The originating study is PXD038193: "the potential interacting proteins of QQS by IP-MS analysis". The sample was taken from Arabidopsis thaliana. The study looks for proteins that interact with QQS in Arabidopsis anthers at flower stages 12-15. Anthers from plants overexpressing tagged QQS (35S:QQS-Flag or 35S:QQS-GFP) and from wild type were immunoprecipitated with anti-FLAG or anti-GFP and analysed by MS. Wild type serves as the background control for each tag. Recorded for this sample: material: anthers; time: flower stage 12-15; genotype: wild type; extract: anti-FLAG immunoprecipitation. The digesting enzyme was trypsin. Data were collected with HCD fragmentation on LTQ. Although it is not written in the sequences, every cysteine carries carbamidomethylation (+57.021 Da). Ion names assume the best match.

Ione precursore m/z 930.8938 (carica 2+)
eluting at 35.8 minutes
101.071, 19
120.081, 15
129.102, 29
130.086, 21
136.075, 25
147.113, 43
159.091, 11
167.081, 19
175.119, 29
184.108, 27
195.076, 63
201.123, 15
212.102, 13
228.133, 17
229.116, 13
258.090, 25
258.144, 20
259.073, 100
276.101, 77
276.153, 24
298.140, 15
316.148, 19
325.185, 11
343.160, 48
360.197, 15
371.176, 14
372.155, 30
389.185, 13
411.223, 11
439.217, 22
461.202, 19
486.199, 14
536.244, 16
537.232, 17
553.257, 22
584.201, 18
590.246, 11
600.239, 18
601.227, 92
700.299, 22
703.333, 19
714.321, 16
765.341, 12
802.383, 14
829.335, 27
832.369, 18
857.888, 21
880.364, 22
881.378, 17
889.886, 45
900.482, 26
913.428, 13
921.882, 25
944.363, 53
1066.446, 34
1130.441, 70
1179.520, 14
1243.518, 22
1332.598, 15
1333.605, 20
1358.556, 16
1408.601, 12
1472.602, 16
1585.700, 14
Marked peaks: 147.113 is y1 +K, 276.153 is y2 +E, 439.217 is y3 +Y, 553.257 is y4 +N, 700.299 is y5 +M(+15.99), 829.335 is y6 +E, 944.363 is y7 +D, 1130.441 is y8 +W, 1243.518 is y9 +L, 1358.556 is y10 +D, 1472.602 is y11 +N, 1585.700 is y12 +I, 276.101 is b2 +QM(+15.99), 389.185 is b3 +I, 129.102 is y1-H2O, 130.086 is y1-NH3, 258.144 is y2-H2O, 765.341 is y6-CH4SO, 880.364 is y7-CH4SO, 1066.446 is y8-CH4SO, 1179.520 is y9-CH4SO, 1408.601 is y11-CH4SO, 212.102 is b2-CH4SO, 258.090 is b2-H2O, 259.073 is b2-NH3, 325.185 is b3-CH4SO, 371.176 is b3-H2O, 372.155 is b3-NH3, 486.199 is b4-NH3, 600.239 is b5-H2O, 601.227 is b5-NH3, 714.321 is b6-NH3, 101.071 is a1, 921.882 is parent-H2O^2, 201.123 is internal-DL-CO, 228.133 is internal-IN, 229.116 is internal-DL, 343.160 is internal-IND, 136.075 is Imm-Y, 159.091 is Imm-W
Suggested sequence: QM(+15.99)INDLWDEM(+15.99)NYEK
Confidence: 99%
Modified residues: oxidation on M2 and oxidation on M10
Formula: C79H117N19O29S2
Monoisotopic mass: 1859.7706 Da
Error: +1.3 ppm
Matched intensity: 69%
Backbone bonds with an ion: 12 of 13
Observed mass: 1859.773 Da
Residues the ladder does not order: Q1-M2